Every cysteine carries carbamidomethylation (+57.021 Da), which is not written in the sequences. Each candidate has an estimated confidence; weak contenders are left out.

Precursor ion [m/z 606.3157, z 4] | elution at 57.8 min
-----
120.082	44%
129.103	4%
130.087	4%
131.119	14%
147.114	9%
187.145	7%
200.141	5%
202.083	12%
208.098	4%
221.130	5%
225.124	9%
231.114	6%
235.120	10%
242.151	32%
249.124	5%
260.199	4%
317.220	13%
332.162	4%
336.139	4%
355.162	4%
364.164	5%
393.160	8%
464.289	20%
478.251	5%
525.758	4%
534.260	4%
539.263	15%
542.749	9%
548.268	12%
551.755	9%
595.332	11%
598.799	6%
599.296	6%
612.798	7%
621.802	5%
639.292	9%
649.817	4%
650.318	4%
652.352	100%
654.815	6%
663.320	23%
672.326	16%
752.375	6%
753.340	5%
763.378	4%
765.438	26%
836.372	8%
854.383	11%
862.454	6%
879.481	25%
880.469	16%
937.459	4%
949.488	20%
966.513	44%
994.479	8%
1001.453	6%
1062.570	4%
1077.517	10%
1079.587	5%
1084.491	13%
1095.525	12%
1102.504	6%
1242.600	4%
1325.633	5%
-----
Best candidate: LQPHEFQGGTFTISNLGMFGIK [confident]
PTMs: none; Formula: C111H168N28O31S; Share of listed intensity explained: 78%; Protein: Dihydrolipoyllysine-residue acetyltransferase component of pyruvate dehydrogenase complex, mitochondrial (DLAT, P10515); Residues: 553-574; Protein's organism: Homo sapiens; Neutral mass: 2421.234 Da; Residues the ladder does not order: L1-Q2, P3-F6, Q7-G8
Peak annotations: 120.082 Imm-F, 129.103 y(1)-H2O, 130.087 y(1)-NH3, 147.114 y(1), 202.083 int(SN), 221.130 int(TF-CO), 225.124 b(2)-NH3, 231.114 int(TF-H2O), 235.120 int(PH), 242.151 b(2), 249.124 int(TF), 260.199 y(2), 317.220 y(3), 336.139 int(GMF), 364.164 int(PHE), 393.160 int(GMFG), 464.289 y(4), 539.263 b(10)-H2O^2+, 548.268 b(10)^2+, 595.332 y(5), 612.798 b(11)-H2O^2+, 621.802 b(11)^2+, 639.292 int(PHEFQ), 652.352 y(6), 663.320 b(12)-H2O^2+, 672.326 b(12)^2+, 752.375 b(6), 763.378 b(14)-H2O^2+, 765.438 y(7), 862.454 y(8)-NH3, 879.481 y(8), 937.459 b(8), 949.488 y(9)-NH3, 966.513 y(9), 994.479 b(9), 1062.570 y(10)-NH3, 1077.517 b(10)-H2O, 1095.525 b(10), 1242.600 b(11), 1325.633 b(12)-H2O

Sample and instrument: The sample was prepared from Homo sapiens. Proteins were proteolysed with trypsin. For these spectra the fragmentation method was HCD.